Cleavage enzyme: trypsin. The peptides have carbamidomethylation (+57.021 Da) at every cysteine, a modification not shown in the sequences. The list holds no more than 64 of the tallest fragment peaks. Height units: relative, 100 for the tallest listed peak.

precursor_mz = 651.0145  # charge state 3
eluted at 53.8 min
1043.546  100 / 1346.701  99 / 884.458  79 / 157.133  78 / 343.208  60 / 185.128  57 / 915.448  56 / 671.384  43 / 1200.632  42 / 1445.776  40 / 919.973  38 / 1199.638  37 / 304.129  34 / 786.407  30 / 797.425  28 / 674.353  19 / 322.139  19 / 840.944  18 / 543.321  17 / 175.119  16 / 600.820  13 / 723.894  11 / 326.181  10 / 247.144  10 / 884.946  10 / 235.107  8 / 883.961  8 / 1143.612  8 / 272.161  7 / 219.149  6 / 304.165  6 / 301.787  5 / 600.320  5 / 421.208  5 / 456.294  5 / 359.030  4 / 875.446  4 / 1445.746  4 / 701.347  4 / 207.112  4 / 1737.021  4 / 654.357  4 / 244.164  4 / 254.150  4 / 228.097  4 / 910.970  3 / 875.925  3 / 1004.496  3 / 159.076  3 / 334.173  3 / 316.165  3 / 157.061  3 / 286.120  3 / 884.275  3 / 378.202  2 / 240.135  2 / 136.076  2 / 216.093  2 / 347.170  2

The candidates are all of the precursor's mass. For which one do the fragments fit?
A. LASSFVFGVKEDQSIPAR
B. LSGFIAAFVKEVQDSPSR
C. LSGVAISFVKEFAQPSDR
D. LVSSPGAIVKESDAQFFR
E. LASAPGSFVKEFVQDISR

Answer: A
Matched b and y ion counts: 15 for A, 1 for B, 1 for C, 1 for D and 4 for E.

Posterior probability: 99%
Peak labels: a2 at 157.133, int. AS at 159.076, y1 at 175.119, b2 at 185.128, int. SF-CO at 207.112, int. FV-CO at 219.149, int. SF at 235.107, a3 at 244.164, int. FV at 247.144, b3-H2O at 254.150, b3 at 272.161, int. SSF-H2O at 304.129, int. VFG at 304.165, int. SFV-H2O at 316.165, int. SSF at 322.139, y3-NH3 at 326.181, int. SFV at 334.173, y3 at 343.208, int. SSFV at 421.208, y4 at 456.294, y5 at 543.321, y11^2+ at 600.320, y6-NH3 at 654.357, y6 at 671.384, y7 at 786.407, y16-NH3^2+ at 875.446, y16^2+ at 883.961, y17-NH3^2+ at 910.970, y8 at 915.448, y9 at 1043.546, y11 at 1199.638, y11 M+1 at 1200.632, y12 at 1346.701, y13 at 1445.776